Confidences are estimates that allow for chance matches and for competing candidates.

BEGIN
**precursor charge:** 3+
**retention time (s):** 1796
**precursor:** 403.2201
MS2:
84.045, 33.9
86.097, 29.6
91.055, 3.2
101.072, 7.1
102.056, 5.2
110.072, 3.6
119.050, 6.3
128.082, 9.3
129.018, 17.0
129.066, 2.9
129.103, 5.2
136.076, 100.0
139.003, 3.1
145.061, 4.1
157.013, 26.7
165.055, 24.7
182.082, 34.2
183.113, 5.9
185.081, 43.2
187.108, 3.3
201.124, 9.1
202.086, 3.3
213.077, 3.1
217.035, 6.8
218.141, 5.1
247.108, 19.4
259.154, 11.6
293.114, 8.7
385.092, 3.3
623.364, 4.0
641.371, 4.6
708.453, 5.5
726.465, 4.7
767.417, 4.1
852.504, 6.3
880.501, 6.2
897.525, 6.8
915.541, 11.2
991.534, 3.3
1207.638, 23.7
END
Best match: EVRKQISGQY
Estimated probability: 60%
Precursor neutral mass: 1206.638 Da
Peak identities:
immonium Y: 136.076
y1: 182.082
immonium E-18: 84.045
immonium L/I: 86.097
precursor: 1207.638
a2: 201.124
y2-17: 293.114
immonium Q: 101.072
b8-18: 880.501
a1: 102.056
b5: 641.371
b5-18: 623.364

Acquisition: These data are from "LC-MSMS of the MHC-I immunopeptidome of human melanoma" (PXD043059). Sample from Homo sapiens. Recorded for this sample: extract: MHC class I immunoprecipitated peptides. Measurement was carried out with no protease digestion. Mass spectrometer used: orbitrap.